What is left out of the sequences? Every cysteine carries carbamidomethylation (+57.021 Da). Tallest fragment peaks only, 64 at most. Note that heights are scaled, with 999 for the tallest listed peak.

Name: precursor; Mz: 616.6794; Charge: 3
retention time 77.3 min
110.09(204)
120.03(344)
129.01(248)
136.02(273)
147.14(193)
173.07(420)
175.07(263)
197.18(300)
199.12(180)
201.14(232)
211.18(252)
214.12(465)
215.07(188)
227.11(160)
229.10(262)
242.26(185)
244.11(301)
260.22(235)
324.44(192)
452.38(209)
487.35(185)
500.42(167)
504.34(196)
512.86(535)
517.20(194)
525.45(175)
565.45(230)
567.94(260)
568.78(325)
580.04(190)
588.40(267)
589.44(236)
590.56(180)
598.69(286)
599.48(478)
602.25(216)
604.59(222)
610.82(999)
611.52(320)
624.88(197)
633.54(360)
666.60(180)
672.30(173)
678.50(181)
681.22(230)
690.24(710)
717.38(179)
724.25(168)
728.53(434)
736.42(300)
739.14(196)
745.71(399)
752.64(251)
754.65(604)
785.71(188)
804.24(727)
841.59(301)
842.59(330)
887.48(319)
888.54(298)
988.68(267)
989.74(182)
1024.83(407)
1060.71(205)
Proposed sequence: QLVEIIQHGLDDQVLK (99%)
Theoretical neutral mass: 1847.0153 Da; Share of listed intensity explained: 41%; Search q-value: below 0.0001; Protein's organism: Toxoplasma gondii; Order not shown by the fragments: Q1-L2, I6-Q7, G9-L10
Annotated peaks: {"110.09": "immonium H", "129.01": "y1-H2O", "147.14": "y1", "214.12": "a2", "242.26": "b2 or y2-H2O", "260.22": "y2", "487.35": "y4", "512.86": "y9++", "602.25": "y5", "610.82": "precursor-H2O+++", "633.54": "y11++", "678.50": "b6-H2O", "690.24": "y12++", "717.38": "y6", "736.42": "b13-H2O++", "745.71": "b13++", "754.65": "y13++", "804.24": "y14++", "842.59": "b15-H2O++", "887.48": "y8"}

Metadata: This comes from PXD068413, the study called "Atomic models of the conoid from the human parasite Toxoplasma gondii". Taxonomy: Toxoplasma gondii. Protein cleavage by trypsin. Note that the instrument was Orbitrap Eclipse. Fragments were measured at unit resolution, so match them within 0.5 m/z.